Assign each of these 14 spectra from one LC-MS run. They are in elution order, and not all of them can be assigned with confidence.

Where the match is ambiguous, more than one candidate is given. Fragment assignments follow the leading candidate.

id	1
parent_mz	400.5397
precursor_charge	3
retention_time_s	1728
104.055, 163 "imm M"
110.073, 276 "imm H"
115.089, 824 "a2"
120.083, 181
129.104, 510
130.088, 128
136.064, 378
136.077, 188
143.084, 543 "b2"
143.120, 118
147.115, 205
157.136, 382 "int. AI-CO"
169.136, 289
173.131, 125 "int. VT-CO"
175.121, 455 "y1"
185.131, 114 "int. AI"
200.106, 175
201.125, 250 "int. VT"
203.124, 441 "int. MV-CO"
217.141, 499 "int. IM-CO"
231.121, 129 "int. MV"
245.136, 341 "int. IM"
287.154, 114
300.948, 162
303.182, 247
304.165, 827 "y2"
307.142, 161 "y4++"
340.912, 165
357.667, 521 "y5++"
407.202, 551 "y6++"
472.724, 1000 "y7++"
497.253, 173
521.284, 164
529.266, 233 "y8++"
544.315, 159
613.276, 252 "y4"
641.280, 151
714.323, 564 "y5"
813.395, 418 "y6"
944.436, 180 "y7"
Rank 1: AAIMVTH(+57.02)DER (70%) / AAIMVTHD(+57.02)ER (5%)

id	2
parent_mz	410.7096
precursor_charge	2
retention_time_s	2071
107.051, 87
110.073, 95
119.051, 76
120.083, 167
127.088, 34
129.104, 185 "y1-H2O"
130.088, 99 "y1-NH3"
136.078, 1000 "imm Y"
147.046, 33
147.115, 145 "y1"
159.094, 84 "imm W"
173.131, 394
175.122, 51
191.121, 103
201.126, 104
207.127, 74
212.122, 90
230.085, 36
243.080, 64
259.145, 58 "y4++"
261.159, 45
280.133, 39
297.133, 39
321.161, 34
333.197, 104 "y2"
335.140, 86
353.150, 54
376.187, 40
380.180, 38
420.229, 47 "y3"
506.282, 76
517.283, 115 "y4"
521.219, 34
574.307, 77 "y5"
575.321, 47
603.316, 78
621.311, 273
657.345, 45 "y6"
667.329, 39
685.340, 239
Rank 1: YT(-18.01)GPSWK (90%)
Molecular formula: C40H53N9O10 | Precursor error: +16.0 ppm | Intensity explained: 43% | Residues whose order the peaks leave open: none

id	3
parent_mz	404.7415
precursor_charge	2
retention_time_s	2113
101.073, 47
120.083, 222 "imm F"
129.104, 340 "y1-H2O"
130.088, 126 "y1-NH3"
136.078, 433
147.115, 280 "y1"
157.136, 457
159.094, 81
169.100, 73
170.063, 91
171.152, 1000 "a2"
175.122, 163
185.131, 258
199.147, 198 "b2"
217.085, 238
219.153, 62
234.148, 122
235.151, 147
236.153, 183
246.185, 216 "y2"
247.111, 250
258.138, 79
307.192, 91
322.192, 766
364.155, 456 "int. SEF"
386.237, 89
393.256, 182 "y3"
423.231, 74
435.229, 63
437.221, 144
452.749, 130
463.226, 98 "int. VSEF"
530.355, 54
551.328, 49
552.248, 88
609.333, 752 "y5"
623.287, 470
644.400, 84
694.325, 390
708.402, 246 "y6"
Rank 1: VVSEFVK with an M+1 precursor (98%)
Molecular formula: C38H62N8O11 | Intensity explained: 44% | Residues whose order the peaks leave open: S3-E4

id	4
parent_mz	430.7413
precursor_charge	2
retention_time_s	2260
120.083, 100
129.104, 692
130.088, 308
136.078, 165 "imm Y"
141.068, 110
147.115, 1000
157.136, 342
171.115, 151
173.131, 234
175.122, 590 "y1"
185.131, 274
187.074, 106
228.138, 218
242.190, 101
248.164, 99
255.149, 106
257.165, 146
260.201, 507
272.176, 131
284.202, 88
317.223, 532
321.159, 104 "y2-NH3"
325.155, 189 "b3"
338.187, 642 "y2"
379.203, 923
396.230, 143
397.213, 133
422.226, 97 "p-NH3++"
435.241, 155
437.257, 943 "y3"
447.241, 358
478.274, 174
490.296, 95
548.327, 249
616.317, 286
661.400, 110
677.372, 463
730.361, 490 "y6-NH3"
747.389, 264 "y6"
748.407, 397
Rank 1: LD(-18.01)NVVYR (85%)
Molecular formula: C39H61N11O11 | Precursor error: +14.9 ppm | Intensity explained: 29% | Residues whose order the peaks leave open: D2-N3

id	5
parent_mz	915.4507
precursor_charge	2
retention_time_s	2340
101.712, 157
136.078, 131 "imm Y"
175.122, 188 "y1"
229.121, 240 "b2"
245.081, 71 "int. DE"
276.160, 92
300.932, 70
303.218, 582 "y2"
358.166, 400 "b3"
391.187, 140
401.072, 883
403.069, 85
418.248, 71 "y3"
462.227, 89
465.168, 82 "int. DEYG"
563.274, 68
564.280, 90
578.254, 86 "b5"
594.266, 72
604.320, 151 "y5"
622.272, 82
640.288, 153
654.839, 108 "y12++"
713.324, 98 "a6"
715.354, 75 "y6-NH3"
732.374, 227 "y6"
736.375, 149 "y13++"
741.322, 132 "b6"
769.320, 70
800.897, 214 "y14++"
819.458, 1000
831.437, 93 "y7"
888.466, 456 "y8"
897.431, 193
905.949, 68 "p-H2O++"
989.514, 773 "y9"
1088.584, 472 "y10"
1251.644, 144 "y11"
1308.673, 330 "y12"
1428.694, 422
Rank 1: LDEYGYVTGVQGEDKR with an M+1 precursor (99%)
Molecular formula: C79H121N21O29 | Intensity explained: 59% | Residues whose order the peaks leave open: L1-D2, G12-E13

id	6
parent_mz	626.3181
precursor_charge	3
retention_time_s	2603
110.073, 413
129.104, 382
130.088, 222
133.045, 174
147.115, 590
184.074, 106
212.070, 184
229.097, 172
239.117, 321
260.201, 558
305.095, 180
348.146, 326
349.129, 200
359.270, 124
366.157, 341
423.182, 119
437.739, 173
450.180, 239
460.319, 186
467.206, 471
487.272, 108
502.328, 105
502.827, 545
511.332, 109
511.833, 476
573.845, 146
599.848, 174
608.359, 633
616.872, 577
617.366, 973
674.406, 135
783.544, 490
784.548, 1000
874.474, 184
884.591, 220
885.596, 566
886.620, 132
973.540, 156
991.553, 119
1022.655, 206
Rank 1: unassigned

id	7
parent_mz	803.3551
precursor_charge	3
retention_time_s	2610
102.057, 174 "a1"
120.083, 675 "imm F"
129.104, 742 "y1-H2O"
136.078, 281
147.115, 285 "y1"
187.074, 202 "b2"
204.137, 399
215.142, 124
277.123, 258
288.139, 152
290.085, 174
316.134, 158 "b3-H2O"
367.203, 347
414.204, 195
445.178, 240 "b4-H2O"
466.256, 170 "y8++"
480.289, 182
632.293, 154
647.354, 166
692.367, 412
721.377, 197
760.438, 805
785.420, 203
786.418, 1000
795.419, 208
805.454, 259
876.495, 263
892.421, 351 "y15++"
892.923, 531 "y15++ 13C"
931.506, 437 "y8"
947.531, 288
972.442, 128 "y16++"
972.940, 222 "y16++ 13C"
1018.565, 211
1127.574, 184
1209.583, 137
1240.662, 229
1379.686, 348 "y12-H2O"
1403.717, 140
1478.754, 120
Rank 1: EGFEC(+57.02)PEC(+57.02)HNTNPLTC(+57.02)DVVK with an M+2 precursor (85%)
Molecular formula: C99H152N28O36S3 | Intensity explained: 40% | Residues whose order the peaks leave open: E1-G2, F3-E4, P6-N12, P13-V19

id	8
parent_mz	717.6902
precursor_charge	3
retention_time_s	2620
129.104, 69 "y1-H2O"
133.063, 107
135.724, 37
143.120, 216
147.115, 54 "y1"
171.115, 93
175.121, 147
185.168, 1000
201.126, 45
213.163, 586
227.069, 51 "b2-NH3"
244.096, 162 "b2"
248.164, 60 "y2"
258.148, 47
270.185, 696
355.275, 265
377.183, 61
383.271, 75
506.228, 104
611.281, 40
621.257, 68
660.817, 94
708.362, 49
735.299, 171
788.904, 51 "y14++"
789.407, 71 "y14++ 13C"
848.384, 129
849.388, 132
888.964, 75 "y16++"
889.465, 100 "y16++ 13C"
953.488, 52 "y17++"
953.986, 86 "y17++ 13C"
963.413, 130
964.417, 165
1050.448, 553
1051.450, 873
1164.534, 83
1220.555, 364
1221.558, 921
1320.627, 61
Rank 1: DQESIDEANKHGISMVFTK with an M+2 precursor (85%)
Molecular formula: C91H145N25O33S | Intensity explained: 10% | Residues whose order the peaks leave open: D1-Q2, S4-I5, D6-F17

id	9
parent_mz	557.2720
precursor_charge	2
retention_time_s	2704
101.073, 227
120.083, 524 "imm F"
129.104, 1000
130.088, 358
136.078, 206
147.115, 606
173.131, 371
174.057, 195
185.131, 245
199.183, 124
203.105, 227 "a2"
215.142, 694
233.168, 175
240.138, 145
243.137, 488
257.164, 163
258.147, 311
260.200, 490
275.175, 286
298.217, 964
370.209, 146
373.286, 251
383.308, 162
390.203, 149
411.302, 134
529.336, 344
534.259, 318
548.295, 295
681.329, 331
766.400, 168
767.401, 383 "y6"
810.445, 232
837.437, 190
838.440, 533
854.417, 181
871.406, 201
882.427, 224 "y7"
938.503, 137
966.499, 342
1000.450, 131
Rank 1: TEDMFNSLR with an M+1 precursor (25%)

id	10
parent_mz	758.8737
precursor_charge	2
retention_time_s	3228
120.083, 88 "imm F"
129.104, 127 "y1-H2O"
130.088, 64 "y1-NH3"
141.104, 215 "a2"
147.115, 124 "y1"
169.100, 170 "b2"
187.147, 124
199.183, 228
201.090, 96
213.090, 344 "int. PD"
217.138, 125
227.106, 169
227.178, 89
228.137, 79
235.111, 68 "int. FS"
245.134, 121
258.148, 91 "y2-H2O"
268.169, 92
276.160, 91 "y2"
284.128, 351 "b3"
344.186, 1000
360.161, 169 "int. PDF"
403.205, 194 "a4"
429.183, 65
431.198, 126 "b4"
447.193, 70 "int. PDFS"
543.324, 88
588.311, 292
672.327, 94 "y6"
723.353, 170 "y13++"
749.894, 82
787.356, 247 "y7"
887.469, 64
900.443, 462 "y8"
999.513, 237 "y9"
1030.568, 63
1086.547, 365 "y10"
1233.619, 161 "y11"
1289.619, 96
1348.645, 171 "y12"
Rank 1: APDFSVLDN(-17.03)GLEEK (70%)

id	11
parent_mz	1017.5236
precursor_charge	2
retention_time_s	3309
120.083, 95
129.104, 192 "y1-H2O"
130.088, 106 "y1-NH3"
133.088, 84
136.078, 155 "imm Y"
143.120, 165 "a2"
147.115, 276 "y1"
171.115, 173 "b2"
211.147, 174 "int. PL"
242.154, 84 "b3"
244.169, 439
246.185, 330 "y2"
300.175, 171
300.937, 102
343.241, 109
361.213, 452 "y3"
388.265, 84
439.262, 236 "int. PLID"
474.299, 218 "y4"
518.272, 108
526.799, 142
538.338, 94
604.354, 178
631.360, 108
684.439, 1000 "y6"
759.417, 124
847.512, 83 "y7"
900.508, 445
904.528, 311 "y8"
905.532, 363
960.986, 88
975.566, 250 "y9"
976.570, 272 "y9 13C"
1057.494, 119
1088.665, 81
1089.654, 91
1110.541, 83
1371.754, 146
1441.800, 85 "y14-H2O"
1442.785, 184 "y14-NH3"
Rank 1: GLADSMAN(+0.98)GQLAGYPLIDVK (70%) / GLADSMANGQ(+0.98)LAGYPLIDVK (5%)

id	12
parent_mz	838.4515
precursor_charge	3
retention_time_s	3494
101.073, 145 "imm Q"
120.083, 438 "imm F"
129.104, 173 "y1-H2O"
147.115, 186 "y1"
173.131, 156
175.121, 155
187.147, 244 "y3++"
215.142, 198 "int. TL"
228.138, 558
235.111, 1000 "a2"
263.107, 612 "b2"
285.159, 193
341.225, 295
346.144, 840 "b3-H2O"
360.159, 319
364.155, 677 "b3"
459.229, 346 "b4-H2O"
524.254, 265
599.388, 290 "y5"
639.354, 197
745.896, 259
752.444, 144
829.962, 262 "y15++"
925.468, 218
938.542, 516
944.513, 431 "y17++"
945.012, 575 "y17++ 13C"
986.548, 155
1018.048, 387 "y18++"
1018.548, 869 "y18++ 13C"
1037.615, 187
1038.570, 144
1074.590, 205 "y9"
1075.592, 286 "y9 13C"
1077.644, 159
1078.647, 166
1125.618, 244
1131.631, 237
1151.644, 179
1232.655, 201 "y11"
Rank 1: DFTLFTQAELLASHSNHPEIIK with an M+2 precursor (90%)
Molecular formula: C114H175N29O35 | Intensity explained: 64% | Residues whose order the peaks leave open: D1-F2, T6-Q7, A8-L11, A12-S13, H14-H17, P18-E19

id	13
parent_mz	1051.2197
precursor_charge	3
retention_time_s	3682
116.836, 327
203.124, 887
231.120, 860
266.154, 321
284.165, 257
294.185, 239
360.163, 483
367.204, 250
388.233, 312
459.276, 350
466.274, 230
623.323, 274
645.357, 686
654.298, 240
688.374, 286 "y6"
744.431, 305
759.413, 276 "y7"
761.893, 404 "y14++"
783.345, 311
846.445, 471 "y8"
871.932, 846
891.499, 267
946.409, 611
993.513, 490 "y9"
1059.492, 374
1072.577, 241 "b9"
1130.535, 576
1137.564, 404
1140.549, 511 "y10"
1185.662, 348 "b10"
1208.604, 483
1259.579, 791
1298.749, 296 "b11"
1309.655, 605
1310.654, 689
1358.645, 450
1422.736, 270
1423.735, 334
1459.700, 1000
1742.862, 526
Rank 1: FIHFGQLTQLITNDPTAIM(+15.99)FSAGNEQLK with an M+1 precursor (85%)
Molecular formula: C142H220N36O43S | Intensity explained: 19% | Residues whose order the peaks leave open: F1-Q9, T12-D14, P15-I18, G23-K28

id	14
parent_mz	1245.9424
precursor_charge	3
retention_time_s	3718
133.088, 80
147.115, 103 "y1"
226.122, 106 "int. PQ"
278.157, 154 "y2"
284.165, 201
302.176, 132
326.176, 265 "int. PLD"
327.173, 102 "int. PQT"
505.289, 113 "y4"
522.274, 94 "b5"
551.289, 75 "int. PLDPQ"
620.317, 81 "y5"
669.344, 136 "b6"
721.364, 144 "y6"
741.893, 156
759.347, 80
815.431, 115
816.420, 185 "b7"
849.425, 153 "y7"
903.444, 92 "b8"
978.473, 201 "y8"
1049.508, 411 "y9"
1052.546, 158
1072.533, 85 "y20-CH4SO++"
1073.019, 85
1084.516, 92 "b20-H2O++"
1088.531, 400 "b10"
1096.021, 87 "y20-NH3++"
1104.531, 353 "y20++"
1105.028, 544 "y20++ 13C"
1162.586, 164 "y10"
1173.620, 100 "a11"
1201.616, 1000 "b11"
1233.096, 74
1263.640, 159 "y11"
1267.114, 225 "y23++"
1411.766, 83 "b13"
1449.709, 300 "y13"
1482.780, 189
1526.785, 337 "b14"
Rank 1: VGDLHFFSGQIPLDPQTGEM(+15.99)VGETIAEQTDQVMK with an M+2 precursor (95%)
Molecular formula: C162H253N41O56S2 | Intensity explained: 83% | Residues whose order the peaks leave open: V1-H5, G9-Q10, P12-L13, P15-V21, G22-E23, Q31-V32

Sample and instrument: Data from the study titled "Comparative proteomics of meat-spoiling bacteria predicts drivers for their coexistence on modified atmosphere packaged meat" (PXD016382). Sample conditions: material: bacterial cells; medium: meat simulation medium; time: exponential growth phase. Digested with trypsin. Note that the data were acquired on Q Exactive HF-X with HCD fragmentation.